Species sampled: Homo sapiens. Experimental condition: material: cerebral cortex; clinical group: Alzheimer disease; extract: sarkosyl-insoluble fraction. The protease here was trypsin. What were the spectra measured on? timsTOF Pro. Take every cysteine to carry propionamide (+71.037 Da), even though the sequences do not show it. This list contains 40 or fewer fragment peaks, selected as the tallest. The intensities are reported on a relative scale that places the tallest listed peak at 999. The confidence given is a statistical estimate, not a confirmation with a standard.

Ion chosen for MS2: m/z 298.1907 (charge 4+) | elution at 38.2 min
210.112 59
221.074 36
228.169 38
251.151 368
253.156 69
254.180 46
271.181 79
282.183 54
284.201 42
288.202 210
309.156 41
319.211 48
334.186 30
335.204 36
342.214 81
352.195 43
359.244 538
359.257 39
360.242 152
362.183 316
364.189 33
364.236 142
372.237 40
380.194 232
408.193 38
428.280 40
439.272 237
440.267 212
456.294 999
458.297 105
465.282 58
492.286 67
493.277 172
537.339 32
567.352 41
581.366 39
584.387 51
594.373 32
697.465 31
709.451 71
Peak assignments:
ion	m/z
y2	288.202
y3	359.244
y4	456.294
y5	584.387
y6	697.465
b2	251.151
b3	364.236
b4	493.277
y2-NH3	271.181
y3-NH3	342.214
y4-NH3	439.272
y5-NH3	567.352
a4	465.282
internal-PAI	282.183
internal-HLE-H2O	362.183
internal-HLE	380.194
Possible identities:
* IHLEIKPAIR - 99%
Modified residues: none | Precursor error: -0.5 ppm | Explained intensity: 72% | Backbone bonds with an ion: 7 of 9 | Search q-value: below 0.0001 | Precursor neutral mass: 1188.734 Da | Order taken from the database: I1-H2, I9-R10